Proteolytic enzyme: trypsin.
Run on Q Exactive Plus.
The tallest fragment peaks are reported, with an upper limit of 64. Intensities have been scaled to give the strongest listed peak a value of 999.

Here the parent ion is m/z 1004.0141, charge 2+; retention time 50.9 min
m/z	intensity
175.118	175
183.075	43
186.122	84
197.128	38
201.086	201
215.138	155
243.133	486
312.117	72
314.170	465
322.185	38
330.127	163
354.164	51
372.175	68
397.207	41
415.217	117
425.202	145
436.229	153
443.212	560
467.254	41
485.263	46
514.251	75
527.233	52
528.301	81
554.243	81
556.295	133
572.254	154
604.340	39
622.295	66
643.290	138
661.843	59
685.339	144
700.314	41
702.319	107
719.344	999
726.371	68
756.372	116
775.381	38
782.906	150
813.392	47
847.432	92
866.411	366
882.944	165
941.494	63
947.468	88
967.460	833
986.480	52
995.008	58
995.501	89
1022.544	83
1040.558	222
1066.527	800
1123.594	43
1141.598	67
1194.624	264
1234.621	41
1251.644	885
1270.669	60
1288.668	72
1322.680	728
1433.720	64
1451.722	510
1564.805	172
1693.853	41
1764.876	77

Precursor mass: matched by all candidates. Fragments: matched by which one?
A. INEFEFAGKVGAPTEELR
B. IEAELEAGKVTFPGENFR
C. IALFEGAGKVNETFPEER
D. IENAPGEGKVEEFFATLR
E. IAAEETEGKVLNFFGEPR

B, that is, IEAELEAGKVTFPGENFR.

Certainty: 99%
What each peak is:
y1	175.118
y2	322.185
y3	436.229
y5	622.295
y6	719.344
y7	866.411
y8	967.460
y9	1066.527
y10	1194.624
y11	1251.644
y12	1322.680
y12^2	661.843
y13	1451.722
y13^2	726.371
y14	1564.805
y14^2	782.906
y15	1693.853
y15^2	847.432
y16	1764.876
y16^2	882.944
y17^2	947.468
b2	243.133
b3	314.170
b4	443.212
b5	556.295
b6	685.339
b7	756.372
b8	813.392
b9	941.494
b10	1040.558
b11	1141.598
b12	1288.668
y6-NH3	702.319
y11-NH3	1234.621
y13-H2O	1433.720
b4-H2O	425.202
b10-H2O	1022.544
b11-H2O	1123.594
b12-H2O	1270.669
a2	215.138
a4	415.217
a5	528.301
precursor-H2O^2	995.008
precursor-NH3^2	995.501
int(EA-H2O)	183.075
int(GK)	186.122
int(EA)	201.086
int(EAE-H2O)	312.117
int(EAE)	330.127
int(ELE-H2O)	354.164
int(ELE)	372.175